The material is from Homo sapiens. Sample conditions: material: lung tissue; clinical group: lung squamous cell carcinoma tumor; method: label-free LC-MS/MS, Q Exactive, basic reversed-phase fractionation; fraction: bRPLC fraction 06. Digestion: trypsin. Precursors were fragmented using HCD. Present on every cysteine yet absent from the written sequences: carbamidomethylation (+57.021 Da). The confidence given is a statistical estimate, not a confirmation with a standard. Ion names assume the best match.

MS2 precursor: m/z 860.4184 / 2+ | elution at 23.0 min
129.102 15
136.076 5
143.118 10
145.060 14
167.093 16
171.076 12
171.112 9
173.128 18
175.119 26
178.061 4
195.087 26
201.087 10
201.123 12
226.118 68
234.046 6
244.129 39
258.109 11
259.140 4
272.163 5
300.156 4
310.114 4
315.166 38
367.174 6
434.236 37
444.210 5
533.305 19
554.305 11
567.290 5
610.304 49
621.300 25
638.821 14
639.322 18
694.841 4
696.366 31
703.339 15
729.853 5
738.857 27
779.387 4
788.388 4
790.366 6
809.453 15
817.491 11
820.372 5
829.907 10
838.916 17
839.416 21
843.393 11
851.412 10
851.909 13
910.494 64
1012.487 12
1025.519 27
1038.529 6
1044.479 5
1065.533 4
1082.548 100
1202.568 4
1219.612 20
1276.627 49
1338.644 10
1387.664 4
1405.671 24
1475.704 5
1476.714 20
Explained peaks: 1082.548 [y10+], 226.118 [b2-H2O+], 910.494 [y8+], 1276.627 [y12+], 610.304 [y11++], 244.129 [b2+], 315.166 [b3+], 434.236 [y4+], 696.366 [y6+], 1025.519 [y9+], 738.857 [y14++], 175.119 [y1+], 195.087 [GH internal], 1405.671 [y13+], 1476.714 [y14+], 1219.612 [y11+], 533.305 [y5+], 639.322 [y12++ isotope], 167.093 [GH-CO internal], 703.339 [y13++], 809.453 [y7+], 145.060 [b1+], 638.821 [y12++], 851.909 [precursor-NH3++], 258.109 [AEG internal], 201.087 [AE internal], 143.118 [VA-CO internal], 851.412 [precursor-H2O++], 171.112 [VA internal], 444.210 [b4+], 136.076 [Imm-Y], 729.853 [y14-H2O++], 310.114 [HGD internal], 788.388 [y15++], 779.387 [y15-H2O++], 1387.664 [y13-H2O+], 300.156 [VAE internal], 259.140 [y2-NH3+], 1065.533 [y10-NH3+], 1202.568 [y11-NH3+]
Peptide: [Carbamyl]-TVAEGHGDTLYVGTTR [99%]
Mods: carbamylation on the N-terminus; Formula: C72H114N22O27; Calculated monoisotopic mass: 1718.8224 Da; Explained intensity: 78%; Protein match: Echinoderm microtubule-associated protein-like 2 (EML2, O95834); Precursor neutral mass: 1718.822 Da